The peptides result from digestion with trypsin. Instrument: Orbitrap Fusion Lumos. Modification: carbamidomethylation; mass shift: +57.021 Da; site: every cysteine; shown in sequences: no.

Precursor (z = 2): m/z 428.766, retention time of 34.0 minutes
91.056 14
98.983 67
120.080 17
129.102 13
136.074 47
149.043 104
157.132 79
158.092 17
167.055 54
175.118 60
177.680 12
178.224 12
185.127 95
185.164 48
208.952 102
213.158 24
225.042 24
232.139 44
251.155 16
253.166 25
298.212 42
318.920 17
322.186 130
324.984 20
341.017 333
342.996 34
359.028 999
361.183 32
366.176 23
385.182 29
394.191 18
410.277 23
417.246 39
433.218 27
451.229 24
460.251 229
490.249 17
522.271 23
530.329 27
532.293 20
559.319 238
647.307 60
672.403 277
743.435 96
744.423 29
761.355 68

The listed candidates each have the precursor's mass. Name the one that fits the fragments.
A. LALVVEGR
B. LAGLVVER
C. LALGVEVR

Option A, LALVVEGR.

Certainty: 99%
Explained peaks:
- 672.403: y6
- 559.319: y5
- 460.251: y4
- 743.435: y7
- 185.127: b2
- 157.132: a2
- 175.118: y1
- 232.139: y2
- 298.212: b3
- 361.183: y3
- 158.092: y1-NH3